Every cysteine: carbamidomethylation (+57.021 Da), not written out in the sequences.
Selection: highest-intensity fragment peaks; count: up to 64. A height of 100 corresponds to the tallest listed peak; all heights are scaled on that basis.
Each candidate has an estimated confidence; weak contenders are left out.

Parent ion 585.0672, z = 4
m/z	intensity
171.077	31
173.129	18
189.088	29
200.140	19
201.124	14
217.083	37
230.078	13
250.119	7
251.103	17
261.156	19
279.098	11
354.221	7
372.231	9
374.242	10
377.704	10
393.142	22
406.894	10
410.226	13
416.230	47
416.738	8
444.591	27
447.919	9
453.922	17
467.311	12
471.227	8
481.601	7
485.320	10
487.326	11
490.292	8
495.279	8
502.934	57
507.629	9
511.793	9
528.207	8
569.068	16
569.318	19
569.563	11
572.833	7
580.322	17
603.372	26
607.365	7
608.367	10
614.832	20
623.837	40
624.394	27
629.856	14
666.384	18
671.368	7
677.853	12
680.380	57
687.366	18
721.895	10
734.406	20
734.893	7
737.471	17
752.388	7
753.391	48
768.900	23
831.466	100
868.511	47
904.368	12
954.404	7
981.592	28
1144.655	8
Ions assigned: y_4 at 490.292; y_5 +L at 603.372; y_6 +M at 734.406; y_7 +P at 831.466; b_7 at 753.391; b_9(2+) +LR at 511.793; b_10(2+) +H at 580.322; b_11(2+) +S at 623.837; b_12(2+) +L at 680.380; b_12(3+) at 453.922; b_13(3+) +M[Oxidation] at 502.934; b_11-18(2+) at 614.832; b_12-18(2+) at 671.368; precursor-64(4+) at 569.068; PMLE internal at 471.227; precursor-64(4+) 13C at 569.318
Matches:
1. ARPALEDLRHSLM[Oxidation]PMLETLK (fairly high, 90%)
PTMs: oxidation on M13
Formula: C101H173N29O30S2
Calculated mass: 2336.2345 Da
Precursor mass error: +2.2 ppm
Bond coverage: 9 of 19
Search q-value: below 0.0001
Source protein: Apolipoprotein A-I (Apoa1, Q00623)
Measured neutral mass: 2336.240 Da
Order not fixed by the main ion series: A1-D7, L8-R9, E17-K20
Apparently also in the isolation window: TDYDNYIMIHLINK/3 at m/z 584.96, with b_2 at 217.083; y_2 at 261.156; y_3 at 374.242; y_4 at 487.326; y_6 at 737.471; y_7 at 868.511; y_8 at 981.592; y_9 at 1144.655

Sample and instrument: The biological material was derived from Mus musculus. Sample details: material: primary hepatocytes; genotype: liver-specific Cluh knockout. Proteins were proteolysed with trypsin. Recorded with HCD fragmentation (instrument: Q Exactive).